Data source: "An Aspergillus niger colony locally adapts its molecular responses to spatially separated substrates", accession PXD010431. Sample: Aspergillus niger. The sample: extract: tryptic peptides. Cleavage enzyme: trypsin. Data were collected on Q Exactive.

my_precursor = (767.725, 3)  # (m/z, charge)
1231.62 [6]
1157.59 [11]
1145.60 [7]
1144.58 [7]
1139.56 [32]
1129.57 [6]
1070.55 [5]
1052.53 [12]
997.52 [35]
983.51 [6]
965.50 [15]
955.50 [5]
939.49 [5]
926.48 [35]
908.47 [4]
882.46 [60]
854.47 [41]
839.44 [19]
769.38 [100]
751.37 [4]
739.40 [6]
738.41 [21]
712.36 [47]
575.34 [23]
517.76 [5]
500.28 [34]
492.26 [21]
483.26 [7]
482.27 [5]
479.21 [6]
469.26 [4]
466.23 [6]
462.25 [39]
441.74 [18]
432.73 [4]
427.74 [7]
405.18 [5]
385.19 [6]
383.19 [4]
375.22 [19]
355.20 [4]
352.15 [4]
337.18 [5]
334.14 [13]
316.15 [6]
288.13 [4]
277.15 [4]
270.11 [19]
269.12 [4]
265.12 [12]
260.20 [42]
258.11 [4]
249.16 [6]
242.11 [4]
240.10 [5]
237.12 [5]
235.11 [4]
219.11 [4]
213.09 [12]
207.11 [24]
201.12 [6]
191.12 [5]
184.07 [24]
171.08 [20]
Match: ERLTPDGLTSSFASTYLSDLK 99%
Modified residues: none; Chemical formula: C101H161N25O36; Theoretical neutral mass: 2300.1536 Da; Bond coverage: 15 of 20; Precursor neutral mass: 2300.153 Da; Residues whose order the peaks leave open: E1-T4, P5-D6, L20-K21
Peaks accounted for:
b3-H2O++	191.12
internal LS	201.12
internal SF-CO	207.11
internal PD	213.09
internal FA	219.11
internal SF	235.11
internal TY-CO	237.12
internal YL-CO	249.16
y2	260.20
internal TY	265.12
b2-NH3	269.12
internal PDG	270.11
internal YL	277.15
internal LSD	316.15
internal STY-H2O	334.14
internal STY	352.15
y3	375.22
internal PDGL	383.19
b7++	385.19
b8-H2O++	432.73
b8++	441.74
y4	462.25
internal YLSD	479.21
b4-H2O	482.27
b4-NH3	483.26
b9++	492.26
b4	500.28
y5	575.34
b6	712.36
y6	738.41
b7-H2O	751.37
b7	769.38
y7	839.44
a8	854.47
b8	882.46
y8-H2O	908.47
y8	926.48
b9-H2O	965.50
b9	983.51
y9	997.52
b10-H2O	1052.53
b10	1070.55
b11-H2O	1139.56
y10	1144.58
b11	1157.59
y11	1231.62